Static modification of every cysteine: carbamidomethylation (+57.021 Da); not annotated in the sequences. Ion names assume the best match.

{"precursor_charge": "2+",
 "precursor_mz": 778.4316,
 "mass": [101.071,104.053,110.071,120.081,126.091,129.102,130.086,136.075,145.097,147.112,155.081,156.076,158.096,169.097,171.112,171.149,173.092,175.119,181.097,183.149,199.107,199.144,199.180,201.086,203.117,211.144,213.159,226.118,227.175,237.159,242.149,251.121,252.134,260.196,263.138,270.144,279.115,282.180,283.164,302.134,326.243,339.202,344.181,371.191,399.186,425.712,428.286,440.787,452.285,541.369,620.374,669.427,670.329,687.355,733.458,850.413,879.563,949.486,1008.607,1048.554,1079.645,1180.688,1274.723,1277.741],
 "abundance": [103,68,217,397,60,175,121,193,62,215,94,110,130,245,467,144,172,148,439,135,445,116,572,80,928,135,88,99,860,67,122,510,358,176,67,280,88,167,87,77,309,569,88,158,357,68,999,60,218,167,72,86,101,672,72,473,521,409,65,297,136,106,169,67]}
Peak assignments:
| m/z | ion |
|---|---|
| 101.071 | imm. Q |
| 104.053 | imm. M |
| 120.081 | imm. F |
| 129.102 | y1-18 |
| 130.086 | y1-17 |
| 147.112 | y1 |
| 251.121 | a2 |
| 252.134 | internal PTA-18 |
| 260.196 | y2 |
| 270.144 | internal PTA |
| 279.115 | b2 |
| 282.180 | internal LPA |
| 302.134 | internal TAE |
| 339.202 | internal PLQ |
| 399.186 | internal PTAE |
| 428.286 | y4 |
| 452.285 | internal PLQL |
| 541.369 | y5 |
| 620.374 | internal PLQLPA |
| 669.427 | y6 |
| 879.563 | y8 |
| 1008.607 | y9 |
| 1079.645 | y10 |
| 1180.688 | y11 |
| 1277.741 | y12 |
Top hit: FMPTAEPLQLPAIK
Confidence in the match: confident, 99%
PTMs: none
Elemental formula: C73H118N16O19S
Precursor error: +0.4 ppm
Explained intensity: 40%
Bonds covered: 10 of 13
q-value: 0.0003
From protein: Vitamin D-binding protein (Gc, P04276)
Organism: Rattus norvegicus
Cleavage: one end was not made by the enzyme
Order taken from the database: F1-M2, P7-L8, P11-A12

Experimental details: Taxon: Rattus norvegicus. Conditions of this sample: method: nanoLC-MS/MS, data-dependent acquisition, label-free. Enzymatic digestion was performed using trypsin.